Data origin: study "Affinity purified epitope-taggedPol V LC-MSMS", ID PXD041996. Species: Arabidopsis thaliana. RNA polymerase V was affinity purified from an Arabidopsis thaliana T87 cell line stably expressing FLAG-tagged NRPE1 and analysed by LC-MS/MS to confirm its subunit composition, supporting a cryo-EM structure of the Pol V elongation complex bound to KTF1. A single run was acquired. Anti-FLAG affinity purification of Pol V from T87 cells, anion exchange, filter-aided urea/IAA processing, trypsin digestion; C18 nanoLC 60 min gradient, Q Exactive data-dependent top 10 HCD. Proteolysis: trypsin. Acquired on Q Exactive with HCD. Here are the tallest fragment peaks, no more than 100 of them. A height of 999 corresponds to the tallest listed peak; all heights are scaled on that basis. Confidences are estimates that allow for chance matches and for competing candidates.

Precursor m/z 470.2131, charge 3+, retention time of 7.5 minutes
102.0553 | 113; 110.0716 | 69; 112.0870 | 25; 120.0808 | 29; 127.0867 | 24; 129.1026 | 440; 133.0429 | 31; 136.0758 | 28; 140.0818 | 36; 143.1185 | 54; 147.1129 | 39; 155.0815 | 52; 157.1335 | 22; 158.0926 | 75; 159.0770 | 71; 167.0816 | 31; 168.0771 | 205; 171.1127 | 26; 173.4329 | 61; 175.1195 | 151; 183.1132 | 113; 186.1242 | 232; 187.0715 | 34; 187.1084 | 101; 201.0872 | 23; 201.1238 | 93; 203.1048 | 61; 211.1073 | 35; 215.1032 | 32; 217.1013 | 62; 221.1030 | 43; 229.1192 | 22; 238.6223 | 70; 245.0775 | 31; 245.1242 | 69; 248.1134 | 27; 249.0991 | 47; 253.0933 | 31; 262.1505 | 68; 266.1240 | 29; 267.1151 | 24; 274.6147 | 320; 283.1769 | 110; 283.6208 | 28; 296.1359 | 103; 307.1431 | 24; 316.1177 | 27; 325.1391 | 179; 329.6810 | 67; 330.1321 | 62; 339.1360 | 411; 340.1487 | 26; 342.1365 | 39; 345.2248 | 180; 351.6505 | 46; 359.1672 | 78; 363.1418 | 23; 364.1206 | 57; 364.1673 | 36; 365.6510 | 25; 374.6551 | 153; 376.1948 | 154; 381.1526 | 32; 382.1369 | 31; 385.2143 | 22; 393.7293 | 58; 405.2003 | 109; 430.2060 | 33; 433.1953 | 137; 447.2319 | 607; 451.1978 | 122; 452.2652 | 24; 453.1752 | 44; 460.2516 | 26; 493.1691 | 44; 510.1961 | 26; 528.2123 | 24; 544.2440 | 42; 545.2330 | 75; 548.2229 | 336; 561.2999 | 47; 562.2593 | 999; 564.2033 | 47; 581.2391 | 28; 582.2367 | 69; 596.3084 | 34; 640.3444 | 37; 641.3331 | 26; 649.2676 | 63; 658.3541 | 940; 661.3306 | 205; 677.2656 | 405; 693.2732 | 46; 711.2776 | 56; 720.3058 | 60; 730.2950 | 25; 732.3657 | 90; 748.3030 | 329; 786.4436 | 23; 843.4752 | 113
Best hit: [Acetyl]-VKDEFAEEEDR
Confidence: leaning
Other possibilities: none close
Measured neutral mass: 1407.617 Da
Peaks accounted for:
* 102.0553 = E immonium
* 112.0870 = R-NH3 immonium
* 120.0808 = F immonium
* 158.0926 = y1-NH3
* 175.1195 = y1
* 201.0872 = y3-H2O++
* 274.6147 = y4++
* 330.1321 = y5-H2O++
* 339.1360 = y5++
* 365.6510 = y6-H2O++
* 374.6551 = y6++
* 385.2143 = b3
* 548.2229 = y4
* 661.3306 = b5
* 677.2656 = y5
* 730.2950 = y6-H2O
* 732.3657 = b6
* 748.3030 = y6